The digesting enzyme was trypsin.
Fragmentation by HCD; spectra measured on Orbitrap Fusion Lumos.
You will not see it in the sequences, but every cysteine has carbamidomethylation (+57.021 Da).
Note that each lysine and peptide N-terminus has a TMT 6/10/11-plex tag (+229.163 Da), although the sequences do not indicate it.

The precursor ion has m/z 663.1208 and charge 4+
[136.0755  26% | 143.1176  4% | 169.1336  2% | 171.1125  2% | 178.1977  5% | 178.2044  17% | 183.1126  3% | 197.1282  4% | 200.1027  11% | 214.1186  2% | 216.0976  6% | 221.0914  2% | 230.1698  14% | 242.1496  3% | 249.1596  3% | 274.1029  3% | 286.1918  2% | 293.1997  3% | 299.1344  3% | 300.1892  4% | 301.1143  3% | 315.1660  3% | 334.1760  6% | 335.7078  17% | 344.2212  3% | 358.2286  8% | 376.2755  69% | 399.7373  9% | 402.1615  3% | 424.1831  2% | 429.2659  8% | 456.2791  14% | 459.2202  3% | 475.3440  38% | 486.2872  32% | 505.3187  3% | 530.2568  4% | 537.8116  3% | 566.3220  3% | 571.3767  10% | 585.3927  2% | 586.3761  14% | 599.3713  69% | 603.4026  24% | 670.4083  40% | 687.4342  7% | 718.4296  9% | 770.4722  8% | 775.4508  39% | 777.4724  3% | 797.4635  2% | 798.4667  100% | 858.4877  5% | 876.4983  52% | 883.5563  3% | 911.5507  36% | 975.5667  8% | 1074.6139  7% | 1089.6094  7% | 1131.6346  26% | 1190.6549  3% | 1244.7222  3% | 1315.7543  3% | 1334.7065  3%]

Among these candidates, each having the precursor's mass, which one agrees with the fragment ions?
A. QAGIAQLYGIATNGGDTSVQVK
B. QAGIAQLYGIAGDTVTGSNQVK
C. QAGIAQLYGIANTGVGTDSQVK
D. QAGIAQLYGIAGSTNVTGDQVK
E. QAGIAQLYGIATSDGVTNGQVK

Answer: D

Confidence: confident, 99%
Assigned peaks: 136.0755 imm. Y; 143.1176 int GI-CO; 171.1125 int GI; 200.1027 int AQ; 214.1186 int NV; 216.0976 int TN; 221.0914 int YG; 230.1698 cleaved tag; 242.1496 int QL; 274.1029 int TGD; 301.1143 int GDQ; 315.1660 int TNV; 334.1760 int LYG; 358.2286 b1; 376.2755 y1; 402.1615 int TGDQ; 429.2659 b2; 475.3440 y2; 486.2872 b3; 571.3767 a4; 585.3927 y3-H2O; 586.3761 y3-NH3; 599.3713 b4; 603.4026 y3; 670.4083 b5; 718.4296 y4; 770.4722 a6; 775.4508 y5; 798.4667 b6; 858.4877 y6-H2O; 876.4983 y6; 883.5563 a7; 911.5507 b7; 975.5667 y7; 1074.6139 b8; 1089.6094 y8; 1131.6346 b9; 1190.6549 y9; 1244.7222 b10; 1315.7543 b11; 1334.7065 y11